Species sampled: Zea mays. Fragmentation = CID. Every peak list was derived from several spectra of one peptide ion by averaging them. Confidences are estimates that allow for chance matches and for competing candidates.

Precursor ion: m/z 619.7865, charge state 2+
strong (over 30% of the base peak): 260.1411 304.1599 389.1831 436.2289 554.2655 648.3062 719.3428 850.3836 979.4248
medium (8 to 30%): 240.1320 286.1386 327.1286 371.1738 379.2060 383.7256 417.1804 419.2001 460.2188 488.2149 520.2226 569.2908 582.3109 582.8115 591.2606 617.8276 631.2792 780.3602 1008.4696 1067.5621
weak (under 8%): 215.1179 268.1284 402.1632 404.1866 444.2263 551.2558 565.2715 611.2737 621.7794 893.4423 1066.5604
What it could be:
- MKEMAPDNFR (0.99)
Modifications: none
Share of listed intensity explained: 71%
Fragment matches:
m/z 260.14: b2
m/z 327.13: internal PDN
m/z 371.17: b3-H2O
m/z 389.18: b3
m/z 417.18: y7-NH3++
m/z 419.20: y3-NH3
m/z 436.23: y3
m/z 460.22: internal KEMA
m/z 520.22: b4
m/z 551.26: y4
m/z 554.27: y9++
m/z 591.26: b5
m/z 611.27: prec-NH3++
m/z 631.28: y5-NH3
m/z 648.31: y5
m/z 719.34: y6
m/z 850.38: y7
m/z 979.42: y8